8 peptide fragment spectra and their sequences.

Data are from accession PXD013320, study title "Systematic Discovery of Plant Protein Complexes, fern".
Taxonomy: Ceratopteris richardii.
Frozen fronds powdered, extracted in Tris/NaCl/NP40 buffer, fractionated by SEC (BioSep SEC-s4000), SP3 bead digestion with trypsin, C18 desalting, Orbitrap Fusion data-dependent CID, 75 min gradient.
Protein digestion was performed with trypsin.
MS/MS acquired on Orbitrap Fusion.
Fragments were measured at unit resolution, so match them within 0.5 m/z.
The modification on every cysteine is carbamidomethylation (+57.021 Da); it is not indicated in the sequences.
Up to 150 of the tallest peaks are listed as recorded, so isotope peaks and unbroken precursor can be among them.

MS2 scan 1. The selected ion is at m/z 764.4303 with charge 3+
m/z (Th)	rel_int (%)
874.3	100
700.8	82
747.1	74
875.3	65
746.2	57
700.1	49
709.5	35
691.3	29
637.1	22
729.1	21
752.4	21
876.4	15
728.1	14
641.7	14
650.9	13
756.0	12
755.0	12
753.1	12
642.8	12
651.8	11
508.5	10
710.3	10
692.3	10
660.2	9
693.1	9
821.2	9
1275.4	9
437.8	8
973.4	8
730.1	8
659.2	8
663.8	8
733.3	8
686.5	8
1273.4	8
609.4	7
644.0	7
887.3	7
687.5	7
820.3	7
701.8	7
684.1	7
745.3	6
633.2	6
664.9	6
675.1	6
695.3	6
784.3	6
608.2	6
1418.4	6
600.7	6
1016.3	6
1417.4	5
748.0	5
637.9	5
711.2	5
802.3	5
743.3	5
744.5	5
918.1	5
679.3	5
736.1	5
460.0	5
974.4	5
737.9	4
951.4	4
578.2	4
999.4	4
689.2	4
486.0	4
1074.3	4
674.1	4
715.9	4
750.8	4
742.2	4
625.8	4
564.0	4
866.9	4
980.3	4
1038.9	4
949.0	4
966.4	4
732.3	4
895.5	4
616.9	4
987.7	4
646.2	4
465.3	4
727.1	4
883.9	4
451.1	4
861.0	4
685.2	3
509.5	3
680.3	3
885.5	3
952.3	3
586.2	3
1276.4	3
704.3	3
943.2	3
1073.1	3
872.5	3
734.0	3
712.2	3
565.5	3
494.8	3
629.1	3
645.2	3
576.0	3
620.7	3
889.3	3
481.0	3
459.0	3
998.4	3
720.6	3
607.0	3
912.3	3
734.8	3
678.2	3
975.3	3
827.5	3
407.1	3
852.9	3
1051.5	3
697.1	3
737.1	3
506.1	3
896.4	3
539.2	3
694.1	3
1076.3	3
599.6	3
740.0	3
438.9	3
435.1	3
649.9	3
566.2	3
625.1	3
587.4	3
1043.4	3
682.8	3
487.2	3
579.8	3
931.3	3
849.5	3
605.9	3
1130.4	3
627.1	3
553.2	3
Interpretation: AVVHVISNPVNSTVPIAAEVFK [0.90]
Monoisotopic mass: 2290.2685 Da | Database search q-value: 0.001 | Order taken from the database: A1-T13, P15-K22
What each peak is: 874.3 (y8+), 437.8 (y8++), 973.4 (y9+), 660.2 (b13++), 709.5 (b14++), 650.9 (b13-H2O++), 700.8 (b14-H2O++ or b14-NH3++), 875.3 (y8+ M+1), 974.4 (y9+ M+1)

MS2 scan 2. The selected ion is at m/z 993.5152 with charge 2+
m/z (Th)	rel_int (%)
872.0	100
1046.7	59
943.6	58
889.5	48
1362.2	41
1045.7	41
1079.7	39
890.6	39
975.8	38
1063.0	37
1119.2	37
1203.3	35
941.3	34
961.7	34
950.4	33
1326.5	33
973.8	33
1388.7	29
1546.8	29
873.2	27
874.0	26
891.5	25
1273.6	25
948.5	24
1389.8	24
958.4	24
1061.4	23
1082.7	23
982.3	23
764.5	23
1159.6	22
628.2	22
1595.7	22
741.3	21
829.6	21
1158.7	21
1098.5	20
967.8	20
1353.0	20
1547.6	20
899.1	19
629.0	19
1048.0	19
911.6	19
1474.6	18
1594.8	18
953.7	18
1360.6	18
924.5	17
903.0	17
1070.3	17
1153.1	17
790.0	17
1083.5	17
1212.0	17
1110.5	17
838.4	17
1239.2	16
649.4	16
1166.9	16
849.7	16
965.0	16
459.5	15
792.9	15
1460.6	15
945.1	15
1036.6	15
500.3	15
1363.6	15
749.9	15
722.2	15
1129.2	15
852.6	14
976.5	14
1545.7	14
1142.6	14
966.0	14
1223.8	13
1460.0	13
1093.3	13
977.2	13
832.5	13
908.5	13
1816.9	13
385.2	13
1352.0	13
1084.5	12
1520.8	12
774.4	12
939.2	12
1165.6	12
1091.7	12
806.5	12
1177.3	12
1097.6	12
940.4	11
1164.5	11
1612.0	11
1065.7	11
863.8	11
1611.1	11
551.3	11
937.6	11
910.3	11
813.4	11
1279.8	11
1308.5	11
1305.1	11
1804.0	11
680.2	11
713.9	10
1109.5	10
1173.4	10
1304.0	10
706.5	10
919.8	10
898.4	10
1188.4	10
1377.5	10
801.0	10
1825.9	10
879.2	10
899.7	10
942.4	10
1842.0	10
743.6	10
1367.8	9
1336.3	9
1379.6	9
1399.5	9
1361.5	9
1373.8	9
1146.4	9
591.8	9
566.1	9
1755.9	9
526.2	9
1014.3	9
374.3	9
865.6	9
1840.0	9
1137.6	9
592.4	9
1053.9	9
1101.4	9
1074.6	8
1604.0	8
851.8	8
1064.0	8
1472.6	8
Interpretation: GGEPVSADDLGVGGALTVLMK [0.99]
Monoisotopic mass: 1985.0139 Da | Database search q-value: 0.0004 | Order taken from the database: G2-E3, P4-V5, S6-A7, G11-V12, G14-M20
What each peak is: 832.5 (y8+), 889.5 (y9+), 1045.7 (y11+), 1158.7 (y12+), 1273.6 (y13+), 1388.7 (y14+), 1546.8 (y16+), 872.0 (y18++), 965.0 (y20++), 941.3 (b10+), 1097.6 (b12+), 1840.0 (b20+), 942.4 (b10+ M+1), 1389.8 (y14+ M+1)

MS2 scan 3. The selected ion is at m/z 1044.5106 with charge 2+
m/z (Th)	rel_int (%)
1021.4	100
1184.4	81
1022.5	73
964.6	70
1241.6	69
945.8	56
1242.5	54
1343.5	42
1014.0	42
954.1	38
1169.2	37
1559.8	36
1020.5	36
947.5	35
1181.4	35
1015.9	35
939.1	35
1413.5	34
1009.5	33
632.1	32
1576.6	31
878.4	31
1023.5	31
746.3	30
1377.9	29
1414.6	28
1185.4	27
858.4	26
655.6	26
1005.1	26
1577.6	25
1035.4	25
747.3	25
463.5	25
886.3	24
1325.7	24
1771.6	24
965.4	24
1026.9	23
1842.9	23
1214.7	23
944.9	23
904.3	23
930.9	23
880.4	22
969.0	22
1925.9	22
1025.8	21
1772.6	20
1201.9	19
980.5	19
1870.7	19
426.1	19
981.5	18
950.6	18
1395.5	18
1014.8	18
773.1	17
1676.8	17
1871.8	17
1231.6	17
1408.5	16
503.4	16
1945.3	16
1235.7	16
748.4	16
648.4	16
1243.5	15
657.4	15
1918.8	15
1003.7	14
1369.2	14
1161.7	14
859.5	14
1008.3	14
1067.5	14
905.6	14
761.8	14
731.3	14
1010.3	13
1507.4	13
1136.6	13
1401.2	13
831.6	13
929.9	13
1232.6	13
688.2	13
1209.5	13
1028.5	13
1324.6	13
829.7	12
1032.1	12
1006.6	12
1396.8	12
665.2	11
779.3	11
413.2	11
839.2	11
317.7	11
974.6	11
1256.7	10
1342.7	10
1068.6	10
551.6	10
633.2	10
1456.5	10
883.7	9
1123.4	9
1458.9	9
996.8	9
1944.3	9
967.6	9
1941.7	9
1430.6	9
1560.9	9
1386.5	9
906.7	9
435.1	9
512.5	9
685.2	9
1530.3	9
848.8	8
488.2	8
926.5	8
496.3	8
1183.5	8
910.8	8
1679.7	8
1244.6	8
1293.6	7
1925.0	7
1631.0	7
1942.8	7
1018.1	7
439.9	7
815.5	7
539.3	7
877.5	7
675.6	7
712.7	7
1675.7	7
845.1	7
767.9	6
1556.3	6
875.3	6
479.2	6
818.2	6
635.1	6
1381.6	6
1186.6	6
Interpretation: ADLIVYATGYGSMNEWVAK [0.99]
Monoisotopic mass: 2087.0034 Da | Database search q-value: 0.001 | Order taken from the database: A1-I4, A7-T8, M13-V17
What each peak is: 877.5 (y7+), 964.6 (y8+), 1021.4 (y9+), 1184.4 (y10+), 1241.6 (y11+), 1413.5 (y13+), 1576.6 (y14+), 1675.7 (y15+), 413.2 (b4+), 1067.5 (b10+), 1870.7 (b17+), 1941.7 (b18+), 1183.5 (a12+), 746.3 (y6+ or b7+), 1324.6 (b13-H2O+ or y12-H2O+), 1342.7 (b13+ or y12+), 1035.4 (precursor-H2O++), 965.4 (y8+ M+1), 1022.5 (y9+ M+1), 1068.6 (b10+ M+1), 1185.4 (y10+ M+1), 1242.5 (y11+ M+1), 1414.6 (y13+ M+1), 1577.6 (y14+ M+1), 1871.8 (b17+ M+1), 1942.8 (b18+ M+1)

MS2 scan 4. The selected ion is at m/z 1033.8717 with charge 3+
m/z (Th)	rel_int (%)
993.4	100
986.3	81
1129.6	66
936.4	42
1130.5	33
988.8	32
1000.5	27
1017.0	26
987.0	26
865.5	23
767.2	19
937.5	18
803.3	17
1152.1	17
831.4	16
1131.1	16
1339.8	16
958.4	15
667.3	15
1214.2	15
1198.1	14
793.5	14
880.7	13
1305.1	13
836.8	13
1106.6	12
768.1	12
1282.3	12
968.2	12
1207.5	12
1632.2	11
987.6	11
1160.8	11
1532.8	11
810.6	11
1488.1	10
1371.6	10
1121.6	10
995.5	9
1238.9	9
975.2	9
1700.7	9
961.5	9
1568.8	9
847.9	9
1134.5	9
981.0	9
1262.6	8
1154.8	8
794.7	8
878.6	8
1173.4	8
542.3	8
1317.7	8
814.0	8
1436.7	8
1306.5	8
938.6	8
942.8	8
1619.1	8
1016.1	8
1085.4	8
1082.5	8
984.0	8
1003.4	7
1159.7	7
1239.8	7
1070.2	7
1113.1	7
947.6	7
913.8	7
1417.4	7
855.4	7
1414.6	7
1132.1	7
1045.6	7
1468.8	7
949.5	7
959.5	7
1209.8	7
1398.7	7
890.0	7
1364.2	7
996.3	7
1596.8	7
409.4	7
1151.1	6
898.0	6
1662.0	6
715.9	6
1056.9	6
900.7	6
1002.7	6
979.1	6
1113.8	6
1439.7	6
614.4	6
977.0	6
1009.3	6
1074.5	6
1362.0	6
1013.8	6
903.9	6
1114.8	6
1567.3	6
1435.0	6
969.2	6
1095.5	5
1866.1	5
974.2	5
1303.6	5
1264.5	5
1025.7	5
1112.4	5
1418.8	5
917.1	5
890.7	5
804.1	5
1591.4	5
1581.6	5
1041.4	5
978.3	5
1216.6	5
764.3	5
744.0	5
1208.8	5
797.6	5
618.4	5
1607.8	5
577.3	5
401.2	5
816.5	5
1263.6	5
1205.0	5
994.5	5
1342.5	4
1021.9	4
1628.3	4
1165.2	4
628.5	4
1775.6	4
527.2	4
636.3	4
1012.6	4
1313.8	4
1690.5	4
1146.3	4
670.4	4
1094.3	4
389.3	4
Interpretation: YAQIAQANGLVPIVEPEVTLGPGDYSIER [0.90]
Monoisotopic mass: 3098.5924 Da | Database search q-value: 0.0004 | Order taken from the database: A2-V11, P12-I13, P16-V18, G23-D24, Y25-R29
What each peak is: 667.3 (y5+), 936.4 (y8+), 993.4 (y9+), 1106.6 (y10+), 1207.5 (y11+), 1532.8 (y14+), 767.2 (y14++), 831.4 (y15++), 986.3 (y18++), 1468.8 (y28++), 1129.6 (b11+), 1339.8 (b13+), 1131.1 (b22++), 764.3 (y6-H2O+), 988.8 (b19-H2O++), 994.5 (y9+ M+1), 1130.5 (b11+ M+1)

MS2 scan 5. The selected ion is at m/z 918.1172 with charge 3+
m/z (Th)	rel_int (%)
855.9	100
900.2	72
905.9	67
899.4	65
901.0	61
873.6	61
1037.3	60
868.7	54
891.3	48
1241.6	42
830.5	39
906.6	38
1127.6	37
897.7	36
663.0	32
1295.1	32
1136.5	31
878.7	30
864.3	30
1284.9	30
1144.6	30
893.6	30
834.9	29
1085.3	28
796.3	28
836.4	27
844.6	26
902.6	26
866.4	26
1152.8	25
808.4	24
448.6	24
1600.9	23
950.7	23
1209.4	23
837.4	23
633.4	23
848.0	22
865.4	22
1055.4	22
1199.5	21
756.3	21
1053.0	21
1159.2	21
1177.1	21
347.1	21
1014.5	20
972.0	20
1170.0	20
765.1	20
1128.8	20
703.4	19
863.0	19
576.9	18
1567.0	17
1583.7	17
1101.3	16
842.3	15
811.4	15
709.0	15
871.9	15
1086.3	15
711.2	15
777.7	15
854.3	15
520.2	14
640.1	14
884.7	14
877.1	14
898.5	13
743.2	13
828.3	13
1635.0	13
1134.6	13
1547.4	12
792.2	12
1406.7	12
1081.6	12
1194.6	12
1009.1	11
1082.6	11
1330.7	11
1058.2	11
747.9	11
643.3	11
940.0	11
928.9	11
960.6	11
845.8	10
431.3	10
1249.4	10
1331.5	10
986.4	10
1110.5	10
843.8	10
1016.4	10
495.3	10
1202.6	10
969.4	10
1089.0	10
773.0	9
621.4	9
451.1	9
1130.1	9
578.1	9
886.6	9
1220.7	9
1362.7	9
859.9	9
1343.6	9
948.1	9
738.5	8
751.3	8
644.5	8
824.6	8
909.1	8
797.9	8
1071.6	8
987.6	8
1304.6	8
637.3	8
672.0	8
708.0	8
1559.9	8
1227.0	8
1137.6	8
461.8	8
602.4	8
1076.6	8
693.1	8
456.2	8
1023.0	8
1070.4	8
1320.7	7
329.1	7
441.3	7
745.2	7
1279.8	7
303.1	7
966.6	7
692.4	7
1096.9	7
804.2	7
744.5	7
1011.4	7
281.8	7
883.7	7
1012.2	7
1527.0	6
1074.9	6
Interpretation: HTGPGVLSM[Oxidation]ANAGSNTNGSQFFITTVK [0.85]
Monoisotopic mass: 2751.3286 Da | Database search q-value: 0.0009 | Order taken from the database: H1-A10, G13-T16, S19-F21, F22-T24, T25-K27
What each peak is: 347.1 (y3+), 1070.4 (y9+), 1127.6 (y10+), 1241.6 (y11+), 1600.9 (y15+), 836.4 (y16++), 893.6 (y17++), 1081.6 (b11+), 576.9 (b12++), 756.3 (b16++), 1023.0 (b21++), 329.1 (y3-H2O+), 431.3 (y4-NH3+), 966.6 (y8-NH3+), 1134.6 (b12-H2O+), 1128.8 (y10+ M+1)

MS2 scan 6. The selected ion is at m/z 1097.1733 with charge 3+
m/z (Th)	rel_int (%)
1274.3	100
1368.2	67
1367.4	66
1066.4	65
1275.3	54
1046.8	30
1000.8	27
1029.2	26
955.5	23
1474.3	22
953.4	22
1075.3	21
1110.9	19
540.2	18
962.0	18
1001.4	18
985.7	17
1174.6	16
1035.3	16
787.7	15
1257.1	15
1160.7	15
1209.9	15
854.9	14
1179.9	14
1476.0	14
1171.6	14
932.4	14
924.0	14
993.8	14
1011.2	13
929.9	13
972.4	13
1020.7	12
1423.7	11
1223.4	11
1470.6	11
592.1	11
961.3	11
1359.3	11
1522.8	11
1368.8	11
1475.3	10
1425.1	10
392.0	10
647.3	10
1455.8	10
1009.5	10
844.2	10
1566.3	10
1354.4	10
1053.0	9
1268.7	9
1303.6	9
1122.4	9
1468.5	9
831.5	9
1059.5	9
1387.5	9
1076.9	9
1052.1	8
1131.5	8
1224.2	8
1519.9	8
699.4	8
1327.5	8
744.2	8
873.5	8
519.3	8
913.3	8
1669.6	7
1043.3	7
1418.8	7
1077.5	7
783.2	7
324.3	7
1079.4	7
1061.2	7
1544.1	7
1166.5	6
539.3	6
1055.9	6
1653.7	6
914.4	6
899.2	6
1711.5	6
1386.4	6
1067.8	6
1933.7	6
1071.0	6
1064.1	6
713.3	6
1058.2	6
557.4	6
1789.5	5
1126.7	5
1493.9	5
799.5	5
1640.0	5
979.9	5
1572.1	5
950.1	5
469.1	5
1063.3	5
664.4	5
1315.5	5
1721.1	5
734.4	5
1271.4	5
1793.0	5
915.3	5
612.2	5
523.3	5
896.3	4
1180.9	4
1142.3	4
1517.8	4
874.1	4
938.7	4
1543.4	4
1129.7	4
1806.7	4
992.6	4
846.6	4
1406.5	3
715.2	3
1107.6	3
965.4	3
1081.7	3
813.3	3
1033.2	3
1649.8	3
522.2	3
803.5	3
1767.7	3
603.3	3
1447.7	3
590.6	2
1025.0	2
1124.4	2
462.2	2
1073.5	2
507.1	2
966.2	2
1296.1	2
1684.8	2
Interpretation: DNLTLWTSDLPEDGGEEQGKGESLKAEENQ [0.90]
Monoisotopic mass: 3288.4906 Da | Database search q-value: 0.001 | Order taken from the database: D1-L3, D9-L10, P11-Q18, G19-S23, L24-A26, E27-Q30
What each peak is: 519.3 (y4+), 831.5 (y7+), 1066.4 (y20++), 1179.9 (y22++), 1223.4 (y23++), 1274.3 (y24++), 1367.4 (y25++), 1423.7 (y26++), 1474.3 (y27++), 557.4 (b5+), 1000.8 (b18++), 1386.4 (b26++), 539.3 (b5-H2O+), 540.2 (b5-NH3+), 1020.7 (b19-H2O++), 1122.4 (y21++ or b21++)

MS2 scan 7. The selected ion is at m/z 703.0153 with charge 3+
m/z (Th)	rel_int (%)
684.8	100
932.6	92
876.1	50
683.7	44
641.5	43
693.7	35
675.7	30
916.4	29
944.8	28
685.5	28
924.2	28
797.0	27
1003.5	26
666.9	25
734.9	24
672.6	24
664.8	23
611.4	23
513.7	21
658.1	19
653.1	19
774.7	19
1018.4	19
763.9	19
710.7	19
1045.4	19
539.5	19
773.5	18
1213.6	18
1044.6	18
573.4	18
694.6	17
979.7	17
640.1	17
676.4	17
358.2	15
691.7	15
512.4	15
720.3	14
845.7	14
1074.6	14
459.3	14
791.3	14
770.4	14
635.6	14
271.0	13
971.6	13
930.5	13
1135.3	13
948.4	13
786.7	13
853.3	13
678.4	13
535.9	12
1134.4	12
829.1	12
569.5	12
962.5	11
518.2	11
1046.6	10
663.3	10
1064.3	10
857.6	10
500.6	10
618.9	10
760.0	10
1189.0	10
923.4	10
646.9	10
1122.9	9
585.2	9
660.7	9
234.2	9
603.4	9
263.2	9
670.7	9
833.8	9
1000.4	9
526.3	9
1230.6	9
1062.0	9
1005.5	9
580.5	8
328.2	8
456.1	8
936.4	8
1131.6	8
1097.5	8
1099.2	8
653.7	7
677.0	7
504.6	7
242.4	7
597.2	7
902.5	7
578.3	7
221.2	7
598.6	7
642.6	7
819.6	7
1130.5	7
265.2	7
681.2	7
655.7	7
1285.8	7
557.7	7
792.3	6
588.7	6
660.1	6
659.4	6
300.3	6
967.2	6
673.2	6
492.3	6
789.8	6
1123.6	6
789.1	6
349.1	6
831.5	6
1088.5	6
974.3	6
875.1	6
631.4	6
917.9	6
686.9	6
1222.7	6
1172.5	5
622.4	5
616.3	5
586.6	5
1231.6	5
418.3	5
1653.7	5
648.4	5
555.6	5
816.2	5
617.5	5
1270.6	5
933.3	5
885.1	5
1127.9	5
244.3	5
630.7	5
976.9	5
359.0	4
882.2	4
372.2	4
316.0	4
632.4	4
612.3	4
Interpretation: KTPNAYM[Oxidation]LQQFENPANPK [0.85]
Monoisotopic mass: 2106.0204 Da | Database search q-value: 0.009 | Order taken from the database: K1-N4, Y6-M7, F11-N13, P14-A15, P17-K18
What each peak is: 244.3 (y2+), 358.2 (y3+), 526.3 (y5+), 916.4 (y8+), 1044.6 (y9+), 1172.5 (y10+), 1285.8 (y11+), 833.8 (y14++), 512.4 (b5+), 791.3 (b13++), 932.6 (b16++), 622.4 (y6-H2O+)

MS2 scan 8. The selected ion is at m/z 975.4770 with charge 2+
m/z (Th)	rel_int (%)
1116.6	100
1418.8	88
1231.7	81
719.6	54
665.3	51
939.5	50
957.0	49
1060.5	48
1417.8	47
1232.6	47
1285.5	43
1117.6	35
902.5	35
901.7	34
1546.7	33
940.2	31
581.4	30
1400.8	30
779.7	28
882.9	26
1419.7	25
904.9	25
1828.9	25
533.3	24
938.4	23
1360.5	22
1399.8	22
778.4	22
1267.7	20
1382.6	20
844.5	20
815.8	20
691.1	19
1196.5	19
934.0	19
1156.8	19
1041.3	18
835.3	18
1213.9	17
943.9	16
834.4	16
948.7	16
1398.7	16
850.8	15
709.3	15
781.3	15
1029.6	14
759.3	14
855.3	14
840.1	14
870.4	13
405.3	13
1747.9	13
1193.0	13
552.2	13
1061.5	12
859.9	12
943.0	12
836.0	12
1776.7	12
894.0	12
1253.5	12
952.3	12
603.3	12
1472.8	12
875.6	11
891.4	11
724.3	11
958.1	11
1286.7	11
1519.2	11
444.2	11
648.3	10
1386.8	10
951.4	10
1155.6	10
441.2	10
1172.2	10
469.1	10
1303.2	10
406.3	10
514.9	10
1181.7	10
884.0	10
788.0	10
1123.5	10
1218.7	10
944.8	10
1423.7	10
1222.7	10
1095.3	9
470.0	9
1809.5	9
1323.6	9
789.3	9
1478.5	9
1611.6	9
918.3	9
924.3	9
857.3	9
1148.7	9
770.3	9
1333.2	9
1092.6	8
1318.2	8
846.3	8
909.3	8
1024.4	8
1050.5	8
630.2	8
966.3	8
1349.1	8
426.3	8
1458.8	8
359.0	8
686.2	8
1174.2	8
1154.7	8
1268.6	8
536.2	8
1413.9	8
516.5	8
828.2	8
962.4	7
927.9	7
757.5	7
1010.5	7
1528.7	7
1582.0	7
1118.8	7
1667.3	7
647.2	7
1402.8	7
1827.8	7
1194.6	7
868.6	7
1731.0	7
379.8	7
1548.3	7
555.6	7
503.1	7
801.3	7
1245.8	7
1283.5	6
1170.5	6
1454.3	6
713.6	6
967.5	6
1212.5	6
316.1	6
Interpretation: GQM[Oxidation]EAWDGPALLLFSNGK [0.99]
Monoisotopic mass: 1948.9353 Da | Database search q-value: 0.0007 | Order taken from the database: G1-Q2, M3-A5, A10-L11, S15-K18
What each peak is: 405.3 (y4+), 552.2 (y5+), 665.3 (y6+), 778.4 (y7+), 962.4 (y9+), 1116.6 (y11+), 1231.7 (y12+), 1417.8 (y13+), 882.9 (y16++), 533.3 (b5+), 719.6 (b6+), 834.4 (b7+), 891.4 (b8+), 1285.5 (b12+), 1398.7 (b13+), 648.3 (y6-NH3+), 1747.9 (y16-NH3+), 316.1 (b3-NH3+), 444.2 (b4-H2O+), 1154.7 (b11-H2O+), 1528.7 (b14-NH3+), 966.3 (precursor-H2O++), 1117.6 (y11+ M+1), 1232.6 (y12+ M+1), 1286.7 (b12+ M+1)